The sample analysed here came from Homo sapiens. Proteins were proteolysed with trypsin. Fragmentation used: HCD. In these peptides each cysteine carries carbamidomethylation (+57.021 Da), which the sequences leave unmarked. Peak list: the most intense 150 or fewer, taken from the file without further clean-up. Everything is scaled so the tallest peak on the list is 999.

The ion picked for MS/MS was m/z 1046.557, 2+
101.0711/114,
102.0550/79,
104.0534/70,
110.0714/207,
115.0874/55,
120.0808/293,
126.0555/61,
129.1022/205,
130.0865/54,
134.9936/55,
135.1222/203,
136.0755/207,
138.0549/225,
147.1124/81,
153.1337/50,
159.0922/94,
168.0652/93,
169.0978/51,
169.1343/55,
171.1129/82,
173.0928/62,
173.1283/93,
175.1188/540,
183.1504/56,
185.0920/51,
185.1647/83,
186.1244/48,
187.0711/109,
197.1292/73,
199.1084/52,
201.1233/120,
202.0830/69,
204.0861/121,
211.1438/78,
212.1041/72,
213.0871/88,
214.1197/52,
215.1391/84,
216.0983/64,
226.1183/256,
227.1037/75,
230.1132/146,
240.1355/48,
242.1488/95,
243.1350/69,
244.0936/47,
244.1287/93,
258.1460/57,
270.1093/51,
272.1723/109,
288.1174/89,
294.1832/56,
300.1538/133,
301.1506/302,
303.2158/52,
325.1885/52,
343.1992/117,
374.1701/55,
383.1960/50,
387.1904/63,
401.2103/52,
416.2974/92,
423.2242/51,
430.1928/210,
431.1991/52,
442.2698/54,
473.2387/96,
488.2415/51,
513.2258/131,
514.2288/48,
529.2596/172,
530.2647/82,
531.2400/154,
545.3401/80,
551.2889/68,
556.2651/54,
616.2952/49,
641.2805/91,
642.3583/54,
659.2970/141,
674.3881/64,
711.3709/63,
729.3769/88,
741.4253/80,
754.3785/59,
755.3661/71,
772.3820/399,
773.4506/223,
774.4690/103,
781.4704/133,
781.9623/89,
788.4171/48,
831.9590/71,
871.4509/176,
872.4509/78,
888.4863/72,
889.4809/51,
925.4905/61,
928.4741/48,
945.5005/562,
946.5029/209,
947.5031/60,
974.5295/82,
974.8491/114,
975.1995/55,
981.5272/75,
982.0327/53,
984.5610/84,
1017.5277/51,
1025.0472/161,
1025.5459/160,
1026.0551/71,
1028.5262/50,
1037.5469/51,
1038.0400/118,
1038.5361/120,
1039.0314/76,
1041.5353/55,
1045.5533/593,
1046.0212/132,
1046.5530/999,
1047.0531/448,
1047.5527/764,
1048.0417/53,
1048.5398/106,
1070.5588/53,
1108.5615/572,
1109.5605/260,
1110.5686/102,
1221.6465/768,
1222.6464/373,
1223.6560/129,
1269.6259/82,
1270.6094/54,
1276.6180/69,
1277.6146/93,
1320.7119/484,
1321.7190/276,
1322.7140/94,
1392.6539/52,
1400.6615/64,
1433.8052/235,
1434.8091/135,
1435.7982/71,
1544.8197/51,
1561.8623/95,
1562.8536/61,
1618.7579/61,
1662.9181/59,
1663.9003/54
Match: (+43.01)-SLGETQLVLYGDVEELKR (high, 90%)
Calculated mass: 2091.0848 Da
Bonds covered: 17 of 17
From protein: Cytoskeleton-associated protein 4 (CKAP4, Q07065)
Protein positions: 474-491
Labelled peaks: {"101.0711": "immonium Q", "102.0550": "immonium E", "136.0755": "immonium Y", "171.1129": "internal LG", "175.1188": "y1", "187.0711": "internal GE", "212.1041": "internal TQ-H2O", "215.1391": "internal EL-CO", "226.1183": "b2-H2O", "230.1132": "internal TQ", "242.1488": "internal QL", "243.1350": "internal EL", "244.1287": "b2", "270.1093": "internal GET-H2O", "288.1174": "internal GET", "300.1538": "internal LGE", "301.1506": "b3", "303.2158": "y2", "325.1885": "internal TQL-H2O", "343.1992": "internal TQL", "416.2974": "y3", "430.1928": "b4", "431.1991": "b4 13C", "513.2258": "b5-H2O", "514.2288": "b5-H2O 13C", "531.2400": "b5", "545.3401": "y4", "659.2970": "b6", "674.3881": "y5", "754.3785": "b7-H2O", "772.3820": "b7", "773.4506": "y6", "831.9590": "y14²⁺", "871.4509": "b8", "872.4509": "b8 13C", "888.4863": "y7", "928.4741": "y8-NH3", "945.5005": "y8", "946.5029": "y8 13C", "947.5031": "y8 13C2", "981.5272": "y17²⁺", "982.0327": "y17²⁺ 13C", "1037.5469": "parent-H2O²⁺", "1038.0400": "parent-NH3²⁺", "1038.5361": "parent-NH3²⁺ 13C", "1039.0314": "parent-NH3²⁺ 13C2", "1046.5530": "parent²⁺", "1047.0531": "parent²⁺ 13C", "1047.5527": "parent²⁺ 13C2", "1108.5615": "y9", "1109.5605": "y9 13C", "1110.5686": "y9 13C2", "1221.6465": "y10", "1222.6464": "y10 13C", "1223.6560": "y10 13C2", "1320.7119": "y11", "1321.7190": "y11 13C", "1322.7140": "y11 13C2", "1433.8052": "y12", "1434.8091": "y12 13C", "1544.8197": "y13-NH3", "1561.8623": "y13", "1562.8536": "y13 13C", "1662.9181": "y14"}